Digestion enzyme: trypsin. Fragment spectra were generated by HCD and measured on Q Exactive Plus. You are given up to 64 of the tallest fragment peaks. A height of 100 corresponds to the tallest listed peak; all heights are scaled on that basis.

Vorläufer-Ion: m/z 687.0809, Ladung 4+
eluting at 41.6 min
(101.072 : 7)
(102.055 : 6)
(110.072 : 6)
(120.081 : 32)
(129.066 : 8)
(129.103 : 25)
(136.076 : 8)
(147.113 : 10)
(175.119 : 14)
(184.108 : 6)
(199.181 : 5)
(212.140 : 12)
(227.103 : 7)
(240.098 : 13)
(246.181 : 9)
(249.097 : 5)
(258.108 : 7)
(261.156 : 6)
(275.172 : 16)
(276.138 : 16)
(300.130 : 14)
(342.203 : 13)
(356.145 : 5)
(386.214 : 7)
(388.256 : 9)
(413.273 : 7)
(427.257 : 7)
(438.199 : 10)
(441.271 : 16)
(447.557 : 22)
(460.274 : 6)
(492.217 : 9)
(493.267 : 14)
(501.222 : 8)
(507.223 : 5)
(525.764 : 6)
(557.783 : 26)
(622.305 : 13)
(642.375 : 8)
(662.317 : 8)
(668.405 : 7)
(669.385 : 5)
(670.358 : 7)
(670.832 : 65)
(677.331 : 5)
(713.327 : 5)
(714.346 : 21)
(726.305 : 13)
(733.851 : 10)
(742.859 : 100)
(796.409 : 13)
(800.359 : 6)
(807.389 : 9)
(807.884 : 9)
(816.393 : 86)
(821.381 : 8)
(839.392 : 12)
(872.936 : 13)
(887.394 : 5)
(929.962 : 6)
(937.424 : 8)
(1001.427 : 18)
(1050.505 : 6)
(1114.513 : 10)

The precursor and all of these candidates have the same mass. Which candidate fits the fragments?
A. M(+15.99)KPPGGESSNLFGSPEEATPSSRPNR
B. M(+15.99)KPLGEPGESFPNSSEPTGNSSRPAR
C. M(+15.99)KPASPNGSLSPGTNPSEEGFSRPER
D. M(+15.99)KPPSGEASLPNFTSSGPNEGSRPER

It's A: M(+15.99)KPPGGESSNLFGSPEEATPSSRPNR.

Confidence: very strong, 99%
Identified fragments:
m/z 102.055: E immonium
m/z 120.081: F immonium
m/z 175.119: y1
m/z 212.140: b2-CH4SO
m/z 227.103: internal PE
m/z 276.138: b2
m/z 356.145: internal PEE
m/z 386.214: y3
m/z 438.199: internal PPGGE
m/z 447.557: y12+++
m/z 492.217: b10-H2O++
m/z 493.267: y9++
m/z 501.222: b10++
m/z 557.783: y10++
m/z 622.305: y11++
m/z 662.317: y12-NH3++
m/z 670.832: y12++
m/z 713.327: b7
m/z 714.346: y13++
m/z 733.851: y14-H2O++
m/z 742.859: y14++
m/z 796.409: y7-NH3
m/z 800.359: b8
m/z 807.389: y15-H2O++
m/z 807.884: y15-NH3++
m/z 816.393: y15++
m/z 872.936: y16++
m/z 887.394: b9
m/z 929.962: y17++
m/z 1001.427: b10
m/z 1114.513: b11